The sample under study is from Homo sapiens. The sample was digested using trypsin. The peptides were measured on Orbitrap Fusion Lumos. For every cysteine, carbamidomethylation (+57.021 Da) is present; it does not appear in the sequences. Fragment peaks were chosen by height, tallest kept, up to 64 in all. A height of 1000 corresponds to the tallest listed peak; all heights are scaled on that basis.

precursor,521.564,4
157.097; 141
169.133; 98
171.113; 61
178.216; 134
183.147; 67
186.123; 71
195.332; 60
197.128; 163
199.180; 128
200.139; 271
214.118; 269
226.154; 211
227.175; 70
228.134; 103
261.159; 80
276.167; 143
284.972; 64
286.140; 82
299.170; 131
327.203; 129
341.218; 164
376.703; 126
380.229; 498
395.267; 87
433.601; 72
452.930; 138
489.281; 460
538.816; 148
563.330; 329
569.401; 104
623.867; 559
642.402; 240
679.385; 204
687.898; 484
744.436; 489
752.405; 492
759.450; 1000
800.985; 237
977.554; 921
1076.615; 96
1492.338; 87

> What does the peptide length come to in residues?
19 amino acid residues.

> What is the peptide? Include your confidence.
  GVVNLLLQGLVPKPHLETR | 0.99

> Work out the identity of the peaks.
b2 (157.097); internal VP-CO (169.133); internal GL (171.113); internal VN-CO (186.123); internal VP (197.128); internal LL-CO (199.180); internal NL-CO (200.139); internal VN (214.118); internal PK (226.154); internal LL (227.175); internal NL (228.134); y2 (276.167); internal LQG (299.170); internal VNL (327.203); internal NLL (341.218); y6^2 (376.703); y8^2 (489.281); y9^2 (538.816); y11^2 (623.867); y12-NH3^2 (679.385); y12^2 (687.898); y13^2 (744.436); y6 (752.405); y14^2 (800.985); y8 (977.554); y9 (1076.615)

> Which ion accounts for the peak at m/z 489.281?
Assignment for m/z 489.281: y8^2, i.e. the last 8 residues (PKPHLETR), charge 2+.

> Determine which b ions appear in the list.
b2.

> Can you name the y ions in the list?
y2, y6, y8, y9, y11, y12, y13 and y14.